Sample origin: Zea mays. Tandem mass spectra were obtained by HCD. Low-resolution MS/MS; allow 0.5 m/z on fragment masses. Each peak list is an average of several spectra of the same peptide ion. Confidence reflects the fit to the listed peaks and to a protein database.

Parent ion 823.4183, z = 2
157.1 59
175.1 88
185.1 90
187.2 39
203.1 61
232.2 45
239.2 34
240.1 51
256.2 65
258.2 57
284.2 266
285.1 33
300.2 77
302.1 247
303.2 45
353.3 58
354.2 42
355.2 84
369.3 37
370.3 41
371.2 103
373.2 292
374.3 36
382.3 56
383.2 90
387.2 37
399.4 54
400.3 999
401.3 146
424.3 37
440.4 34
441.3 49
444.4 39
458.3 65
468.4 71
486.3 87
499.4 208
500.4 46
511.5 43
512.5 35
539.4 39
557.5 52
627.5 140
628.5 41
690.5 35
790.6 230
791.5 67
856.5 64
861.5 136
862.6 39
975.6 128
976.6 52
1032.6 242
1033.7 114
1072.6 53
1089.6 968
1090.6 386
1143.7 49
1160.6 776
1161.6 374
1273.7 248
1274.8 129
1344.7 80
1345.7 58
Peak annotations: 232.2 y2, 400.3 y4, 499.4 y5, 627.5 y6, 790.6 y7, 861.5 y8, 975.6 y9, 1032.6 y10, 1089.6 y11, 1160.6 y12, 1273.7 y13, 1344.7 y14, 203.1 b2, 302.1 b3, 373.2 b4, 486.3 b5, 557.5 b6, 856.5 b10, 157.1 y1-18, 382.3 y4-18, 383.2 y4-17, 1072.6 y11-17, 1143.7 y12-17, 185.1 b2-18, 284.2 b3-18, 355.2 b4-18, 468.4 b5-18, 539.4 b6-18, 458.3 a5, 175.1 a2 or y1, 374.3 b4 M+1, 401.3 y4 M+1, 500.4 y5 M+1, 628.5 y6 M+1, 791.5 y7 M+1, 862.6 y8 M+1, 976.6 y9 M+1, 1033.7 y10 M+1, 1090.6 y11 M+1, 1161.6 y12 M+1, 1274.8 y13 M+1, 1345.7 y14 M+1
Best candidate: DSVALAGGNAYQVPAGR (confident, 99%)
Mods: none | Molecular formula: C70H112N22O24 | Share of listed intensity explained: 88% | Order not fixed by the main ion series: D1-S2, P14-A15, G16-R17